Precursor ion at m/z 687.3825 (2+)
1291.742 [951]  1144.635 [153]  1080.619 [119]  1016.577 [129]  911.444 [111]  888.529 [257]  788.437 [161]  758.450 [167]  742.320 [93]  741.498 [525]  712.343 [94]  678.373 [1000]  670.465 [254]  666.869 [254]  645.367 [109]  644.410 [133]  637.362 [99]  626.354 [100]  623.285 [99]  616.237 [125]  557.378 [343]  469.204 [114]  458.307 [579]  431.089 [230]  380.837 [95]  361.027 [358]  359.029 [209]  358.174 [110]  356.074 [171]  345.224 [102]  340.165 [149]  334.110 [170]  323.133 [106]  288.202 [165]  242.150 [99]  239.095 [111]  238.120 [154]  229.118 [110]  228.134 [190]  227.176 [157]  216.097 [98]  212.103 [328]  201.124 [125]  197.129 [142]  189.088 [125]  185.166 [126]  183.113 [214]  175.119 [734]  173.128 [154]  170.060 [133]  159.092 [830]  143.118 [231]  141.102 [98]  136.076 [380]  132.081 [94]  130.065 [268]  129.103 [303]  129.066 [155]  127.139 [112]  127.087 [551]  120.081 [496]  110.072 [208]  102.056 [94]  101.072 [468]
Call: QTQQM[Oxidation]ALVGLLR
Match confidence: 99%
Chemical formula: C58H104N18O18S; Theoretical neutral mass: 1372.7497 Da; Explained intensity: 36%; Bond coverage: 9 of 11; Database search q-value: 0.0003; Order not shown by the fragments: Q1-T2, G9-L10
Ion assignments:
| m/z | ion |
|---|---|
| 175.119 | y1 |
| 288.202 | y2 |
| 458.307 | y4 |
| 557.378 | y5 |
| 670.465 | y6 |
| 741.498 | y7 |
| 888.529 | y8 |
| 1016.577 | y9 |
| 1144.635 | y10 |
| 358.174 | b3 |
| 212.103 | b2-H2O |
| 340.165 | b3-H2O |
| 469.204 | b4-NH3 |
| 616.237 | b5-NH3 |
| 101.072 | a1 |
| 678.373 | prec-H2O++ |

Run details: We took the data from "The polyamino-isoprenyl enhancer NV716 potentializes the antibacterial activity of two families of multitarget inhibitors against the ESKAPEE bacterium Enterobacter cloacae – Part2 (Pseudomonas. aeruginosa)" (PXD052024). Sample: Pseudomonas aeruginosa BWHPSA046. Sample conditions: strain: PAO1; material: total cell lysate; extract: streptavidin enrichment of desthiobiotin-clicked proteins. Proteins were cut into peptides with trypsin. The peptides were measured on Q Exactive Plus. Charge deconvolution was applied to those fragments whose charge was readable.